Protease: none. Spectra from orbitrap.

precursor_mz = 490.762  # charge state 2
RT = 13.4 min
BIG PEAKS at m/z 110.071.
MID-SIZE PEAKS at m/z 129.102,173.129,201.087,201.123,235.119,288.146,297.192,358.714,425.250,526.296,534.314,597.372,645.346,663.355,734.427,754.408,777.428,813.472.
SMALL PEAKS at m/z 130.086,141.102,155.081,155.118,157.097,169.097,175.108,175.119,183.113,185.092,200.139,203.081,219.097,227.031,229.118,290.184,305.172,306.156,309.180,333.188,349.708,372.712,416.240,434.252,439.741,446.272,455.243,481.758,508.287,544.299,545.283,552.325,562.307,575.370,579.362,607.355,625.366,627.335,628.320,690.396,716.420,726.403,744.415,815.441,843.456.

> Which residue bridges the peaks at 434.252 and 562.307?
Observed difference: 128.055. Matching residue: glutamine (Q). Residue mass: 128.059.

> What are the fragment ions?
[(219.097, "y2 +EA"), (843.456, "y8"), (235.119, "b2 +HP"), (306.156, "b3 +A"), (434.252, "b4 +K"), (562.307, "b5 +Q"), (663.355, "b6 +T"), (201.087, "y2-H2O"), (288.146, "b3-H2O"), (416.240, "b4-H2O"), (544.299, "b5-H2O"), (545.283, "b5-NH3"), (645.346, "b6-H2O"), (744.415, "b7-H2O"), (372.712, "b7-H2O++"), (534.314, "a5"), (481.758, "precursor-H2O++"), (141.102, "internal-PA-CO"), (169.097, "internal-PA"), (173.129, "internal-TV-CO"), (183.113, "internal-TV-H2O"), (200.139, "internal-AK"), (201.123, "internal-TV"), (229.118, "internal-VE"), (297.192, "internal-PAK"), (425.250, "internal-PAKQ"), (526.296, "internal-PAKQT"), (625.366, "internal-PAKQTV"), (110.071, "imm(H)")]

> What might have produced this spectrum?
#1 HPAKQTVEA	0.99

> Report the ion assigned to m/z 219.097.
The peak at m/z 219.097 is the ion y2, which here means the last 2 residues (EA), charge 1+.

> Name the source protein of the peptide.
Microtubule-actin cross-linking factor 1, isoforms 1/2/3/4/5 (MACF1, Q9UPN3), residues 751 to 759.

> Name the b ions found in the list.
b2, b3, b4, b5 and b6.